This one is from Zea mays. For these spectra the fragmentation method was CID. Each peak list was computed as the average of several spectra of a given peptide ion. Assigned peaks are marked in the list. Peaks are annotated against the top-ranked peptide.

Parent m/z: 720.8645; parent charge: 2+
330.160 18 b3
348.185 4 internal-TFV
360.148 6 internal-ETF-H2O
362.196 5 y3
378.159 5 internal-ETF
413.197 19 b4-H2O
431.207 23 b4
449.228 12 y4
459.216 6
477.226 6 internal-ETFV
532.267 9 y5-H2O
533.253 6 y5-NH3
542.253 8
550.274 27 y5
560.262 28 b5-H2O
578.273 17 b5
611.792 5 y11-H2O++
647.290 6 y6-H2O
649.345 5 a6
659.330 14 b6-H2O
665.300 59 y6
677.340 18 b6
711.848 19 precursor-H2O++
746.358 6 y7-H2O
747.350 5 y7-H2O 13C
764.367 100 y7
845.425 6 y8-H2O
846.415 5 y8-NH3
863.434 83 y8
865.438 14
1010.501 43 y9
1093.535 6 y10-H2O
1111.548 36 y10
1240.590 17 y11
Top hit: SLETFVVDTSNTK (prob. 99%)
Mods: none
Share of listed intensity explained: 96%
Residues the ladder does not order: S1-L2, N11-K13